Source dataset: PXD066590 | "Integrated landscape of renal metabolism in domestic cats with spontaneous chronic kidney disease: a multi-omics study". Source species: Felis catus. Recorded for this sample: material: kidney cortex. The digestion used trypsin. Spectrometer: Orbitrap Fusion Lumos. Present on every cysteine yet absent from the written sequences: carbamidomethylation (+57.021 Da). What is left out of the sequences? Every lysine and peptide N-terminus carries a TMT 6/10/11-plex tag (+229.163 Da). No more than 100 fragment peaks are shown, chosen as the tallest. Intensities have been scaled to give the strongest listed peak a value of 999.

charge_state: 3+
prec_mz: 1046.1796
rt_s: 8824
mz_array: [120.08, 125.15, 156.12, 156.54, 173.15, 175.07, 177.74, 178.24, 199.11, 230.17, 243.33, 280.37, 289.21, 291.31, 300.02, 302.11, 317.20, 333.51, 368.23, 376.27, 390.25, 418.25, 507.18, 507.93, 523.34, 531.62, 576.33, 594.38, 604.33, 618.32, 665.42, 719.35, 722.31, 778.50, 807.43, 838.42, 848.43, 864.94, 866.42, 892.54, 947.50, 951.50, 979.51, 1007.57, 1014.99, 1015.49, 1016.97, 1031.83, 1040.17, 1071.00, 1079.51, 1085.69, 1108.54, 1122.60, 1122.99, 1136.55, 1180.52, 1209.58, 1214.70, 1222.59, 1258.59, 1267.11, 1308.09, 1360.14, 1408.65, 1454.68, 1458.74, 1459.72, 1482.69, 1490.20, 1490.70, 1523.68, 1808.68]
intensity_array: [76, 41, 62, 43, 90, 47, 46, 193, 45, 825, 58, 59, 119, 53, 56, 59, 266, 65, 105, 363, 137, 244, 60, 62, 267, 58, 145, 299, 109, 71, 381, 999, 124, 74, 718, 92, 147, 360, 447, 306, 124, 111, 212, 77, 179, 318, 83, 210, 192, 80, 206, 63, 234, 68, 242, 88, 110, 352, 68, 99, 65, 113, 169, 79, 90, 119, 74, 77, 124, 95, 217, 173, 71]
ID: STWDFIEGGADDSFTRDDNIAAFK (secure)
Modified residues: only the fixed ones | Molecular formula: C134[13C]8H208N32[15N]2O46 | Error: -0.7 ppm | Explained intensity: 74% | Bond coverage: 18 of 23 | From protein: FMN hydroxy acid dehydrogenase domain-containing protein (HAO2, A0ABI8A0E3) | Order not fixed by the main ion series: A10-D11, S13-R16
Ion assignments: 120.08 [imm(F)], 230.17 [tag ion], 289.21 [a1], 302.11 [WD internal], 317.20 [b1], 376.27 [y1], 390.25 [a2], 418.25 [b2], 523.34 [y2], 576.33 [a3], 594.38 [y3], 604.33 [b3], 665.42 [y4], 719.35 [b4], 778.50 [y5], 807.43 [y12^2], 838.42 [a5], 864.94 [y13^2], 866.42 [b5], 892.54 [y6], 951.50 [a6], 979.51 [b6], 1007.57 [y7], 1014.99 [y17^2], 1015.49 [y17^2 iso1], 1040.17 [precursor-H2O^3], 1071.00 [y18-NH3^2], 1079.51 [y18^2], 1108.54 [b7], 1122.60 [y8], 1122.99 [b18^2], 1209.58 [y20^2], 1222.59 [b9], 1258.59 [y21-NH3^2], 1267.11 [y21^2], 1360.14 [y22^2], 1408.65 [b11], 1523.68 [b12]